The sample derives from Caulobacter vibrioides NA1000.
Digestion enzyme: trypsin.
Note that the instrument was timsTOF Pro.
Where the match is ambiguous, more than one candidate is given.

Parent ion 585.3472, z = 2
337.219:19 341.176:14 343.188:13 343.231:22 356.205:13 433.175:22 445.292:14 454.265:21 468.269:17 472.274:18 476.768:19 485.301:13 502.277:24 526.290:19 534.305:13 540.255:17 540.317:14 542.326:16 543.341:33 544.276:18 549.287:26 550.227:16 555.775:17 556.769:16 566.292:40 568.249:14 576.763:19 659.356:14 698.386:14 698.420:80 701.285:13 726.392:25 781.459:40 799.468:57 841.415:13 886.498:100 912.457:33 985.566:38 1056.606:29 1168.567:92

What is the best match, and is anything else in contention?
IAVSTIGGQPVK (prob. 99%)

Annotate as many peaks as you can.
m/z 886.498: y9
m/z 698.420: y7
m/z 799.468: y8
m/z 781.459: y8-H2O
m/z 985.566: y10
m/z 1056.606: y11
m/z 343.231: y3
m/z 454.265: b5-H2O
m/z 472.274: b5

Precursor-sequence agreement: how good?
Theoretical m/z 585.3481; mass error -1.5 ppm.